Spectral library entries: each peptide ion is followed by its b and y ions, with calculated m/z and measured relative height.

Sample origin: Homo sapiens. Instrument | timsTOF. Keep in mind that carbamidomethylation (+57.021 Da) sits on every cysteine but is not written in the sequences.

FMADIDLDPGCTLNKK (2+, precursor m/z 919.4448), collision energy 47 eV
279.116	48	b2
389.251	71	y3
465.180	64	b4
578.264	41	b5
603.382	78	y5
693.291	65	b6
806.375	35	b7
820.435	30	y7
917.487	100	y8
921.402	66	b8
1032.514	48	y9
1145.598	50	y10
1373.709	69	y12

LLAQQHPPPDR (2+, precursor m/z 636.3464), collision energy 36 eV
387.199	66	y3
484.251	28	y4
554.330	42	b5
581.304	100	y5
691.389	35	b6
788.441	16	b7
846.422	28	y7
1045.517	22	y9

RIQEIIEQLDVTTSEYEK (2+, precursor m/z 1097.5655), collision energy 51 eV
439.219	39	y3
527.294	61	b4
568.261	100	y4
640.378	12	b5
655.293	76	y5
753.462	40	b6
756.341	35	y6
857.389	6	y7
882.504	40	b7
1123.647	24	b9
1238.674	15	b10

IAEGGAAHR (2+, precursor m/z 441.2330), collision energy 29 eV
314.171	4	b3
371.193	57	b4
383.215	15	y3
454.252	24	y4
511.274	42	y5
568.295	94	y6
697.338	74	y7
768.375	100	y8

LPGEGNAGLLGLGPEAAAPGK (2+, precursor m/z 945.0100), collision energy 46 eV
268.166	23	b3
301.187	100	y3
372.224	40	y4
443.261	69	y5
454.230	57	b5
514.298	55	y6
568.273	52	b6
639.310	66	b7
643.341	62	y7
696.331	41	b8
740.394	48	y8
797.415	47	y9
809.415	34	b9
910.499	52	y10
922.499	48	b10
967.521	41	y11
979.521	52	b11
1080.605	32	y12
1092.605	41	b12
1149.626	36	b13
1193.689	30	y13
1250.710	22	y14
1435.790	23	y16
1588.833	52	b18

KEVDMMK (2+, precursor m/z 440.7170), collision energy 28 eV
278.153	20	y2
357.213	9	b3
409.194	38	y3
472.240	71	b4
524.221	56	y4
603.281	36	b5
623.289	7	y5
734.321	18	b6
752.332	100	y6